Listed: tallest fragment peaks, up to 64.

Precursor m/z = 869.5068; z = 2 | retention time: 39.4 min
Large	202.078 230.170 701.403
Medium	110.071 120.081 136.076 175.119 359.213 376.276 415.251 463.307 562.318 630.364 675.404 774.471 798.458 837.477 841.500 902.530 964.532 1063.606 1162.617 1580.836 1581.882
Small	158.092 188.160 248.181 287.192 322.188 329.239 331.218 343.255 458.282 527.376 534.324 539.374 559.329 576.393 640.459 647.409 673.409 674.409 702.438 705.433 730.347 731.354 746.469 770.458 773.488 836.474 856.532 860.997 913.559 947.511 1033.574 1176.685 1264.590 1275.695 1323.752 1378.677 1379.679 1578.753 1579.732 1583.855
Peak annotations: y1+ +K[TMT6plex] at 376.276, y2+ +S at 463.307, y3+ +L at 576.393, y4+ +E at 705.433, y5+ +M at 836.474, y6+ +Q at 964.532, y7+ +V at 1063.606, y8+ +L at 1176.685, y9+ +F at 1323.752, b1+ +[TMT6plex]-G at 287.192, b2+ +Q at 415.251, b3+ +F at 562.318, b4+ +L at 675.404, b5+ +V at 774.471, b6+ +Q at 902.530, b7+ +M at 1033.574, b8+ +E at 1162.617, b9+ +L at 1275.695, y6-NH3+ at 947.511, a3+ at 534.324, a4+ at 647.409, p-NH3++ at 860.997, immonium F at 120.081, whole tag at 230.170
Candidate: [TMT6plex]-GQFLVQMELSK[TMT6plex] [90%]
PTMs: a TMT 6/10/11-plex tag on the N-terminus and a TMT 6/10/11-plex tag on K11
Chemical formula: C73[13C]8H134N16[15N]2O21S
Calculated monoisotopic mass: 1736.9901 Da
Matched intensity: 45%
Precursor neutral mass: 1736.999 Da

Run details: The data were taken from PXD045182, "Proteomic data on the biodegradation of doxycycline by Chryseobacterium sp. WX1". Source species: Chryseobacterium sp. P567. Recorded for this sample: strain: WX1; material: cells; time: 24 h; medium: doxycycline degradation medium. Cleavage enzyme: trypsin. The peptide ions were fragmented by HCD; the mass spectrometer was Orbitrap Exploris 480.